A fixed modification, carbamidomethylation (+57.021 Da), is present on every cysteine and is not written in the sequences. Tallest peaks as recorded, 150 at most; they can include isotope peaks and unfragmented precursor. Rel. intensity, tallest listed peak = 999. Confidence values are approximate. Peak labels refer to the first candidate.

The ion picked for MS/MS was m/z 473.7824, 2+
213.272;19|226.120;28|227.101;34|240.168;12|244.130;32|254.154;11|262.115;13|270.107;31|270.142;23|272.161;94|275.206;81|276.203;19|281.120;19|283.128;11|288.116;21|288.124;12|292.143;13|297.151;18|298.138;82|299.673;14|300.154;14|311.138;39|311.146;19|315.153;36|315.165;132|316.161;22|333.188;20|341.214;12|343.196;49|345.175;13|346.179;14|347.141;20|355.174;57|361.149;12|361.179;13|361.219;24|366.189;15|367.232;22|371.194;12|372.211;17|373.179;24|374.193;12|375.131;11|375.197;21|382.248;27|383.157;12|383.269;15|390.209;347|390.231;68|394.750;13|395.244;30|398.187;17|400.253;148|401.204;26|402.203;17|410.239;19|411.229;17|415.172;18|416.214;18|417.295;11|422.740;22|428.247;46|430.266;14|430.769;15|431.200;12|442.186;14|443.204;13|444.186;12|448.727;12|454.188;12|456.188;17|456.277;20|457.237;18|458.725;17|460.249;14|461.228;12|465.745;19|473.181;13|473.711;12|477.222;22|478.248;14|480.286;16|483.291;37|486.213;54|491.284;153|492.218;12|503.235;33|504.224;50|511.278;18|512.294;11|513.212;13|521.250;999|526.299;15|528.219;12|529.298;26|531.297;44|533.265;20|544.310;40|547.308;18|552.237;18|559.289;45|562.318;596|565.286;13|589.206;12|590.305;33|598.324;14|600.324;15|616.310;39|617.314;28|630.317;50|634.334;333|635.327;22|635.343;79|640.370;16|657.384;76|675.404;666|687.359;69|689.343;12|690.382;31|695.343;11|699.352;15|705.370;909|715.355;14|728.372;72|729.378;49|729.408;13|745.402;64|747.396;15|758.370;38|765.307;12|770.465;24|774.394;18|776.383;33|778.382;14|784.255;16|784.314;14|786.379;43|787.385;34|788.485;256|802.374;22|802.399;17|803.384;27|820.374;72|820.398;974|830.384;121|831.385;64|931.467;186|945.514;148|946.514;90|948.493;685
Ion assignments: y2 at 275.206; y3 at 390.231; y4 at 491.284; y5 at 562.318; y6 at 675.404; y7 at 788.485; y7++ at 394.750; y8++ at 430.266; b3 at 272.161; b5 at 456.277; y5-H2O at 544.310; y6-H2O at 657.384; y7-H2O at 770.465; b3-H2O at 254.154; b4-H2O at 367.232; int. ATD-H2O at 270.107; int. ATD at 288.116; int. TDK at 345.175; int. IATD at 401.204; int. ATDK at 416.214; y8++ 13C at 430.769
Likeliest peptide: SAIIATDKK
Est. probability: 99%
Modifications: none; Elemental formula: C41H75N11O14; Intensity explained: 22%; Cleavages seen: 7 of 8; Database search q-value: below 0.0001; Organism: Caulobacter vibrioides; Stretches of unproven order: none
Probable second peptide in the scan: KDAIMGTGR/2 at m/z 474.75, with b2 at 244.130; b3 at 315.165; y3 at 333.188; y4 at 390.209; b4 at 428.247; y5 at 521.250; b5 at 559.289; b6 at 616.310; y6 at 634.334; y7 at 705.370; y8 at 820.398

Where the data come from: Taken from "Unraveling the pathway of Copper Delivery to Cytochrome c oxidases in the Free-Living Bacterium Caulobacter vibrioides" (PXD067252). The sample is from Caulobacter vibrioides NA1000. Conditions of this sample: strain: NA1000; material: whole cells. The sample was digested using trypsin. The instrument was timsTOF Pro.